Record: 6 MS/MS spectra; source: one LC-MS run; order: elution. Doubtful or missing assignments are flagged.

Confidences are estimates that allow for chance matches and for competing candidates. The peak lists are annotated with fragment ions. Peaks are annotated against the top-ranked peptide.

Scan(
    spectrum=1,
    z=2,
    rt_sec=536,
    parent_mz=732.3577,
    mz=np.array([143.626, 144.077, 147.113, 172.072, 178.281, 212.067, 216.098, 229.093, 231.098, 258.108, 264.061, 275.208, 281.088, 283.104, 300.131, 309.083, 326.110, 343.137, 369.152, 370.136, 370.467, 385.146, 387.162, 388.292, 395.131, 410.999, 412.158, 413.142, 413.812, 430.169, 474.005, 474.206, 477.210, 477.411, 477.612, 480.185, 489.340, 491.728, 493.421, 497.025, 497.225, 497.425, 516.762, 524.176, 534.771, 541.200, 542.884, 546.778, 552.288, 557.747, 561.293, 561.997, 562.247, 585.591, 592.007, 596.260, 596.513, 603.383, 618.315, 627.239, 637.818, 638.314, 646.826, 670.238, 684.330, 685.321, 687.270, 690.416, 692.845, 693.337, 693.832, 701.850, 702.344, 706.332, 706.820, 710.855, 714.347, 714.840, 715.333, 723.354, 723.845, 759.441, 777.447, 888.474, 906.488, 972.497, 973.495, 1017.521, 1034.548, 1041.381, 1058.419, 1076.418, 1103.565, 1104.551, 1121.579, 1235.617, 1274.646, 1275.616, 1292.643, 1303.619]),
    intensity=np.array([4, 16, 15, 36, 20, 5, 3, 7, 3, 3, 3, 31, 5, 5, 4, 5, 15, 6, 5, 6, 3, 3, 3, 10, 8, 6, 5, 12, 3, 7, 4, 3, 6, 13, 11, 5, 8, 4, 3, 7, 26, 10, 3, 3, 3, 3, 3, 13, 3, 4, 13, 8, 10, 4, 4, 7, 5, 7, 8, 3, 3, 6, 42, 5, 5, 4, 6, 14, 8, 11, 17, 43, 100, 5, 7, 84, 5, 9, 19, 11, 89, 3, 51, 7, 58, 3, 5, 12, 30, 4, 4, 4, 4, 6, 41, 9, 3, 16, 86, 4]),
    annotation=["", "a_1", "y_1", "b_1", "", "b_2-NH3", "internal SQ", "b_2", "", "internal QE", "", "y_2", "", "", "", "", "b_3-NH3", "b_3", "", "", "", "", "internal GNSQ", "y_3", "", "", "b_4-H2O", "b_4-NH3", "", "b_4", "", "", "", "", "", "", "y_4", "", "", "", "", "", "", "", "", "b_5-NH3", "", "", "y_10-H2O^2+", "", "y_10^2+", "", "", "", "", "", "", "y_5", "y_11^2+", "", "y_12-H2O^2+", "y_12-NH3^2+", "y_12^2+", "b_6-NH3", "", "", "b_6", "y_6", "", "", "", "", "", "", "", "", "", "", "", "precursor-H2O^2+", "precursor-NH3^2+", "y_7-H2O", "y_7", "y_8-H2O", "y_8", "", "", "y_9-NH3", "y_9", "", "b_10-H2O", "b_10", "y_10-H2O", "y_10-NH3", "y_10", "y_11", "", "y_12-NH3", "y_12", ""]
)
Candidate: [Carbamyl]-QGNSQESSNTIKK
Reliability: more likely than not
Measured neutral mass: 1462.701 Da

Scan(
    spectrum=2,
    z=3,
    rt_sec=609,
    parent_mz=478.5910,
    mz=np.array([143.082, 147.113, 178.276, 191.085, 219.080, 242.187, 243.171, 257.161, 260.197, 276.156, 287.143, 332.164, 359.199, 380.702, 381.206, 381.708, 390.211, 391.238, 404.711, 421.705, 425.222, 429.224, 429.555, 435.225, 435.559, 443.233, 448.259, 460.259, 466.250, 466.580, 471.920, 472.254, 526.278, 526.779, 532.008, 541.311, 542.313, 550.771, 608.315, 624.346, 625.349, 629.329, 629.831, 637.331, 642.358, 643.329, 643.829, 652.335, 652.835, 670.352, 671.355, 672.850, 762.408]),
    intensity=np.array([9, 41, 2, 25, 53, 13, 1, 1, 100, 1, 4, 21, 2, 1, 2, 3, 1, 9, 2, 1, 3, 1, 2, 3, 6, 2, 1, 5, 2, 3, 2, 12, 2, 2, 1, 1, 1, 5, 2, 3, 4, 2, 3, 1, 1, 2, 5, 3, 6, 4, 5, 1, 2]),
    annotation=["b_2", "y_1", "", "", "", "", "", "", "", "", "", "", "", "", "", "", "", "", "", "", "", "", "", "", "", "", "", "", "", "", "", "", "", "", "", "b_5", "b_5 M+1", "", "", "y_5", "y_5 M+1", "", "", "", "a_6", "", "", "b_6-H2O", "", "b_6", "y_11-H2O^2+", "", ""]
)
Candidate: AARELEHSRYAK as its M+3 isotope
Reliability: almost certain
Measured neutral mass: 1432.751 Da (M+3 peak)

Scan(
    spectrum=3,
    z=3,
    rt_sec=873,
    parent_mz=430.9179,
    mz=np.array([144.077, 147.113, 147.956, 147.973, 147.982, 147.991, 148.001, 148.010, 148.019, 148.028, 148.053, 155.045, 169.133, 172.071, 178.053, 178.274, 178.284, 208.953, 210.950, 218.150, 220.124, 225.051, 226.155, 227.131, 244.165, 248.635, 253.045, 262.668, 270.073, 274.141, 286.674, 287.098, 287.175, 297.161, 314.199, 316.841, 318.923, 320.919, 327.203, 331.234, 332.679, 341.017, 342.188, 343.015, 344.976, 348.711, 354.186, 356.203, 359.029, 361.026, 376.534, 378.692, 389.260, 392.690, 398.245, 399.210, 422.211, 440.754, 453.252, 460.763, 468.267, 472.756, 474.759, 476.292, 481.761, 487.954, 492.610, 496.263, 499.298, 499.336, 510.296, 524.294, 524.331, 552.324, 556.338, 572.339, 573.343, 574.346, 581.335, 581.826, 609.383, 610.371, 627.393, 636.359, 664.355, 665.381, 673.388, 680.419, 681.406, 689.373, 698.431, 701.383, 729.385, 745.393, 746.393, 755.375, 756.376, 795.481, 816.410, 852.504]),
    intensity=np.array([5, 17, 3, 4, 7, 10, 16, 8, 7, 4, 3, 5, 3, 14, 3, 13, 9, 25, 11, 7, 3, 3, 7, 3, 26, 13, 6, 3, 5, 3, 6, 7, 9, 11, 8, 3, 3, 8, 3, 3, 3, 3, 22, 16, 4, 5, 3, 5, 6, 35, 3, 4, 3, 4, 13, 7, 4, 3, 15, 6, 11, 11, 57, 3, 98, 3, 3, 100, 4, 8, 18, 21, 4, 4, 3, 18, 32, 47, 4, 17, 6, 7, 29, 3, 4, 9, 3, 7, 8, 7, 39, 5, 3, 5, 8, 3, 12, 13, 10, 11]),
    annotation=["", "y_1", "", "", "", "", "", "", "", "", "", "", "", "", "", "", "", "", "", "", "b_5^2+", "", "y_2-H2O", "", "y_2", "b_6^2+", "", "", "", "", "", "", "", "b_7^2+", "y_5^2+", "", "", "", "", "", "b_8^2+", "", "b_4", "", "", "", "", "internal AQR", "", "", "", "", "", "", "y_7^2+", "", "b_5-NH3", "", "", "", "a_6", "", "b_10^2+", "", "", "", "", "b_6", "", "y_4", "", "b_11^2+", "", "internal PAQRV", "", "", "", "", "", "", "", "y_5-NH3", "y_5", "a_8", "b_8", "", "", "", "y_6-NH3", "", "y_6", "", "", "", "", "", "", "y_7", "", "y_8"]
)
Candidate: GR[Methyl]GGPGPAQRVPK
Reliability: highly likely
Measured neutral mass: 1289.732 Da

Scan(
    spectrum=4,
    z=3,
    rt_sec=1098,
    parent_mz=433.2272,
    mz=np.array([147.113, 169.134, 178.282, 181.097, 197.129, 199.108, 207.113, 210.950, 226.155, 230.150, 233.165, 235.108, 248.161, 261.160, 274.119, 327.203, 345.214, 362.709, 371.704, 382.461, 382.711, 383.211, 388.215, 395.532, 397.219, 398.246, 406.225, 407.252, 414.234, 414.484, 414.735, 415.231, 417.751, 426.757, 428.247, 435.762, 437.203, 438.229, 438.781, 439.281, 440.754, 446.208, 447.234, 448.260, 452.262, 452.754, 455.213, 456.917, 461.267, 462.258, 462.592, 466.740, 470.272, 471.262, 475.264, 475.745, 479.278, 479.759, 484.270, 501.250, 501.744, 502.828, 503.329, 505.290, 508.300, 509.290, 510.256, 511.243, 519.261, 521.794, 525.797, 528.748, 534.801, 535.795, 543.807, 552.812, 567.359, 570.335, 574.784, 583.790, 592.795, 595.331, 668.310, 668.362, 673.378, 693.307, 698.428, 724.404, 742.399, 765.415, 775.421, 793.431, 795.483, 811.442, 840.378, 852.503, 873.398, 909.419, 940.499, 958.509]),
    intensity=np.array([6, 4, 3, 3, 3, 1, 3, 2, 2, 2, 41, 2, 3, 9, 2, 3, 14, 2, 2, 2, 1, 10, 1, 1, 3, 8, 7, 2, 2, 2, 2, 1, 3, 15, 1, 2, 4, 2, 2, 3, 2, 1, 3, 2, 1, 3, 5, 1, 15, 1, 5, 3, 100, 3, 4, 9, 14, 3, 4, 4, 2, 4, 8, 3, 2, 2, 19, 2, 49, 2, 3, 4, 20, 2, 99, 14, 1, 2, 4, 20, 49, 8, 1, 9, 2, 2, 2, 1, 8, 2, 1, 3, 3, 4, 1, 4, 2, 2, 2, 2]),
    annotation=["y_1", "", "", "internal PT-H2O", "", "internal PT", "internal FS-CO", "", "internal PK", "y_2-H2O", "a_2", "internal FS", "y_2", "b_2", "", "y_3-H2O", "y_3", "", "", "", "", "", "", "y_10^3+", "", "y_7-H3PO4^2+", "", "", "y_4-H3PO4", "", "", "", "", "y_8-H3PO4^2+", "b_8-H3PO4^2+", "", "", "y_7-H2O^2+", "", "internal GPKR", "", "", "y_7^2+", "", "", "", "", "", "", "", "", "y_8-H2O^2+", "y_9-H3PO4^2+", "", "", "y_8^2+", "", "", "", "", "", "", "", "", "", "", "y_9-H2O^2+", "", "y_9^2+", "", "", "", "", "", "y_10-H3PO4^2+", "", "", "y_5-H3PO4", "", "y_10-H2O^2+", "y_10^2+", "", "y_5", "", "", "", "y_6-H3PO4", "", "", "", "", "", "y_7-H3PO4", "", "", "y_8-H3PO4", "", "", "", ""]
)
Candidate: IFSGPKRS[Phospho]PTK
Reliability: almost certain
Measured neutral mass: 1296.660 Da

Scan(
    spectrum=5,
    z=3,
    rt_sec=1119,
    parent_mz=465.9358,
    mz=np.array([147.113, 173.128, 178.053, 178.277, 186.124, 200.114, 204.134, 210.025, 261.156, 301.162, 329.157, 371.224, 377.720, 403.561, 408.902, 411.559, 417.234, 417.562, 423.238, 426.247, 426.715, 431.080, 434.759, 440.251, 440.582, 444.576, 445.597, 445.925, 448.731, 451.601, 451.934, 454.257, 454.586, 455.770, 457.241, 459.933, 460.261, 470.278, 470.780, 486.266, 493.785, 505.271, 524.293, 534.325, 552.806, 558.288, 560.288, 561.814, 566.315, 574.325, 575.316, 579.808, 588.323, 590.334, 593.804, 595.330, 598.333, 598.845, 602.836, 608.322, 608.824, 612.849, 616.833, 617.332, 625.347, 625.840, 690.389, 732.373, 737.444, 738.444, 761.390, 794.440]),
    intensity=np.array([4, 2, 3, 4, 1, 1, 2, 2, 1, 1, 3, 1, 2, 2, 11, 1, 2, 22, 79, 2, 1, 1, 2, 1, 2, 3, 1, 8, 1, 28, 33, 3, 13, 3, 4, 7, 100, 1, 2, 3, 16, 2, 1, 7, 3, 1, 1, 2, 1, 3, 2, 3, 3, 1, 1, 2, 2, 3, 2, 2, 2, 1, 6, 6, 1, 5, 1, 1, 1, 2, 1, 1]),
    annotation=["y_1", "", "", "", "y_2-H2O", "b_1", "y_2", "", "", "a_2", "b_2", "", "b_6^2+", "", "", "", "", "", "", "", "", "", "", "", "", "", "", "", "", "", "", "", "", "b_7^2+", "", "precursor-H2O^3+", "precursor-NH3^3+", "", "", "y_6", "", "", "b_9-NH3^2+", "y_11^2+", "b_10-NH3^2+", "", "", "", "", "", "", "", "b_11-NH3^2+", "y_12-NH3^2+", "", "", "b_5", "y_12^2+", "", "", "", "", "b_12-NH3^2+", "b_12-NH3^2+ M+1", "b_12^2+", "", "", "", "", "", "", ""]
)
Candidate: [Carbamyl]-RELGVRRPGGAGK
Reliability: more likely than not
Measured neutral mass: 1394.786 Da

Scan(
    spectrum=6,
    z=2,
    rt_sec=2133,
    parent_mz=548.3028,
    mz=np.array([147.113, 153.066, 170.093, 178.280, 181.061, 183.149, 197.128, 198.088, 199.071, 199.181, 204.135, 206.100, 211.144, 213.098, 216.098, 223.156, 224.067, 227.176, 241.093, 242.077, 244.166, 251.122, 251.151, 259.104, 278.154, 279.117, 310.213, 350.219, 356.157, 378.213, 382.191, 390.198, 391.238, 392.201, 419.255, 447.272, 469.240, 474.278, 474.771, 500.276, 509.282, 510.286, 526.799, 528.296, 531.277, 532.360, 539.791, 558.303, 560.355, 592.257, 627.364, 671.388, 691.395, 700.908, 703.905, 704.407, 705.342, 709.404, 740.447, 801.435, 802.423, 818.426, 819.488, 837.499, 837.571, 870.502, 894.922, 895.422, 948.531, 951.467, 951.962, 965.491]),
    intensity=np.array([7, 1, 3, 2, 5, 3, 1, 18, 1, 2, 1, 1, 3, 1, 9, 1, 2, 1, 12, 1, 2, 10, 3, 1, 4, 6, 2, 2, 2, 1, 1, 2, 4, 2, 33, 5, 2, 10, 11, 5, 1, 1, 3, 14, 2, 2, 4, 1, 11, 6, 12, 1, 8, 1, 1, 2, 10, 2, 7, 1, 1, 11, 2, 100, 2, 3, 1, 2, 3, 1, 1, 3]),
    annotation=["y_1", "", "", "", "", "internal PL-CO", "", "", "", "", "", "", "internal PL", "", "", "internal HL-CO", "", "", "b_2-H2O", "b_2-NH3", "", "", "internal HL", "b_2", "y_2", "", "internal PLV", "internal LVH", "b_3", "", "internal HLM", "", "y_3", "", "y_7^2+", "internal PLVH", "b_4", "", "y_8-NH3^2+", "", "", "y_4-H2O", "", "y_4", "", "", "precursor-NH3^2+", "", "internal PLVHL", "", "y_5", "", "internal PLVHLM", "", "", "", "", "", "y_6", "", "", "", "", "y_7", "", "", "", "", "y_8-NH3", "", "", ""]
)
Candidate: [Carbamyl]-SQPLVHLMK
Reliability: highly likely
Measured neutral mass: 1094.591 Da

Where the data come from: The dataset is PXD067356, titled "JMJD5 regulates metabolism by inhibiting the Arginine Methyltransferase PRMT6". The study covers Homo sapiens and Mus musculus. Experimental condition: genotype: JMJD5 catalytically dead mutant. Digestion: trypsin. Acquisition: HCD on Orbitrap Fusion Lumos.